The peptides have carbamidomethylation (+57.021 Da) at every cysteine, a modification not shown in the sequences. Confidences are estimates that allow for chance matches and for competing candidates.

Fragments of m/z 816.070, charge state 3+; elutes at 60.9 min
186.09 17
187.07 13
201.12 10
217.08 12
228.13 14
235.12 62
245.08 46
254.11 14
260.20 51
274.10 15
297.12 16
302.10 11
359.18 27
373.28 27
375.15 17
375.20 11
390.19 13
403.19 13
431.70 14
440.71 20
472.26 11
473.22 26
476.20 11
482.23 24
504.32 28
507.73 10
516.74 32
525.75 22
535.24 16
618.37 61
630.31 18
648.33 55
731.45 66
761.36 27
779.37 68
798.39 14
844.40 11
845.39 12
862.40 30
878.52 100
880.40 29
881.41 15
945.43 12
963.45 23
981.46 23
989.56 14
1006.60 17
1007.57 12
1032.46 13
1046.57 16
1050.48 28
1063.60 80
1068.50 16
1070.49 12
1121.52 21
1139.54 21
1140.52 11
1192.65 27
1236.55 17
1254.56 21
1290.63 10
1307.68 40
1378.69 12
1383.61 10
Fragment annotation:
ion	m/z
y2	260.20
y3	373.28
y4	504.32
y5	618.37
y6	731.45
y7	878.52
y9	1063.60
y10	1192.65
y11	1307.68
y12	1378.69
b2	235.12
b4	535.24
b5	648.33
b6	779.37
b6^2+	390.19
b7^2+	440.71
b8	981.46
b9	1068.50
b10	1139.54
b11	1254.56
b12	1383.61
y8-NH3	989.56
y9-NH3	1046.57
y11-NH3	1290.63
b3-H2O	403.19
b5-H2O	630.31
b6-H2O	761.36
b7-H2O	862.40
b7-H2O^2+	431.70
b8-H2O	963.45
b8-H2O^2+	482.23
b9-H2O	1050.48
b9-H2O^2+	525.75
b10-H2O	1121.52
b11-H2O	1236.55
GQ internal	186.09
AD internal	187.07
DE-CO internal	217.08
NI internal	228.13
DE internal	245.08
SAD internal	274.10
DEG internal	302.10
NIM internal	359.18
TSAD internal	375.15
FLN internal	375.20
LNML internal	472.26
Match: HPWNIMTTSADEGQFLNMLLK - 0.55; alternatively HPWNIMTTSADEGQFLNMLIK - 0.20; alternatively HPWNLMTTSADEGQFLNMLLK - 0.20
Observed mass: 2445.188 Da

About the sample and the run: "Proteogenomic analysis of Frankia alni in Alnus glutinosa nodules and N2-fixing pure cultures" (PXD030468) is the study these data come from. Proteogenomic comparison of the nitrogen-fixing actinobacterium Frankia alni in symbiosis (Alnus glutinosa root nodules, 21 days after inoculation) with nitrogen-replete pure cultures grown on propionate and ammonium. Proteins were quantified by spectral counting to find those more or less abundant in nodules. Experimental condition: organism: Frankia alni; strain: ACN14a. Protein cleavage by trypsin. Spectra from Q Exactive HF.